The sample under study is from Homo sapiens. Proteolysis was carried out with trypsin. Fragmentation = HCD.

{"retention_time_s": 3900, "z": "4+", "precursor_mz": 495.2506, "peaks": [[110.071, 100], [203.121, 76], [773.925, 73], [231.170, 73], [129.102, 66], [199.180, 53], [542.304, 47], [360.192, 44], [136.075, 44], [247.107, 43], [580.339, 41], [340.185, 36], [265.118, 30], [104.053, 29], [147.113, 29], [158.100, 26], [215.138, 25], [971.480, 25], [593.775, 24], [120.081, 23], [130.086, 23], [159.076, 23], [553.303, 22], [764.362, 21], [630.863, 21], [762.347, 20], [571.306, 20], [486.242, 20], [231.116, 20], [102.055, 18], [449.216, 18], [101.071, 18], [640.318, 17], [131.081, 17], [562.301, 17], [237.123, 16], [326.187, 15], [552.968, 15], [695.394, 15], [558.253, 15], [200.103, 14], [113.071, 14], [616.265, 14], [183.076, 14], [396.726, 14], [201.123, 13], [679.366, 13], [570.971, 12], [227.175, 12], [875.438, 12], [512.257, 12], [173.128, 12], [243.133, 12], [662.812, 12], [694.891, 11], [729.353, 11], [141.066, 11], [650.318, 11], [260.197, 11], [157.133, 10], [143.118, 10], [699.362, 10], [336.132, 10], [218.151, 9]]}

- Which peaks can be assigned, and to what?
  147.113 -> y1; 218.151 -> y2; 449.216 -> y4; 562.301 -> y5; 699.362 -> y6; 558.253 -> y10++; 593.775 -> y11++; 650.318 -> y12++; 542.304 -> b5; 679.366 -> b6; 340.185 -> b6++; 396.726 -> b7++; 512.257 -> b9++; 640.318 -> b12++; 129.102 -> y1-H2O; 130.086 -> y1-NH3; 201.123 -> y2-NH3; 101.071 -> immonium Q; 110.071 -> immonium H

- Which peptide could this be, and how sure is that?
  NRSALHLAC[Carbamidomethyl]AGQHLAC[Carbamidomethyl]AK [99%]

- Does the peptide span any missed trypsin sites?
  1, namely after R2.

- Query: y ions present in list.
  y1, y2, y4, y5, y6, y10, y11 and y12.

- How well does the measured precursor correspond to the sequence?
  Referenced to the computed m/z of 495.2519, the error is -2.6 ppm.